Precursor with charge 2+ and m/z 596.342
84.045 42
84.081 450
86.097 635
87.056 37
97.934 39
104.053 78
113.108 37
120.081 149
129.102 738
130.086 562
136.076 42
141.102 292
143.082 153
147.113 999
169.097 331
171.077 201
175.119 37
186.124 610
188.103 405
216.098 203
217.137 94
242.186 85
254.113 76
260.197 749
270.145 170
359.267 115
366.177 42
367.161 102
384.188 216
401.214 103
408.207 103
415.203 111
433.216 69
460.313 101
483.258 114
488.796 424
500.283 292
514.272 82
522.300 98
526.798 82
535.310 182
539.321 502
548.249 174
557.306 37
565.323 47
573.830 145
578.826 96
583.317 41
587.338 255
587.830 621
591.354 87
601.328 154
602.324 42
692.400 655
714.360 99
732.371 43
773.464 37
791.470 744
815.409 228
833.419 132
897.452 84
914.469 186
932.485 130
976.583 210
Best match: NTK(cam)VTMTVLK, 0.90
Modified residues: carbamidomethylation on K3; Molecular formula: C51H94N14O16S; Calculated mass: 1190.6693 Da; Observed mass: 1190.669 Da; Order not fixed by the main ion series: none
Fragment matches: 147.113 y1; 260.197 y2; 359.267 y3; 460.313 y4; 591.354 y5; 692.400 y6; 791.470 y7; 976.583 y8; 488.796 y8 2+; 539.321 y9 2+; 216.098 b2; 401.214 b3; 500.283 b4; 601.328 b5; 732.371 b6; 833.419 b7; 932.485 b8; 129.102 y1-H2O; 130.086 y1-NH3; 242.186 y2-H2O; 773.464 y7-H2O; 384.188 b3-NH3; 483.258 b4-NH3; 583.317 b5-H2O; 714.360 b6-H2O; 815.409 b7-H2O; 408.207 b7-H2O 2+; 914.469 b8-H2O; 87.056 a1; 188.103 a2; 587.338 p-H2O 2+; 587.830 p-NH3 2+; 84.081 imm K-NH3; 86.097 imm L/I; 104.053 imm M

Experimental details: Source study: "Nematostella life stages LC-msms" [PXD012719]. The sample originates from Nematostella vectensis. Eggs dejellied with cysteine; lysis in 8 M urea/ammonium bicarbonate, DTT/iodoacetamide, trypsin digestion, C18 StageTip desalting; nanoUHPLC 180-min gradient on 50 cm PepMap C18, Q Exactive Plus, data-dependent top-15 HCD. Digestion of the proteins employed trypsin. Ions fragmented via HCD.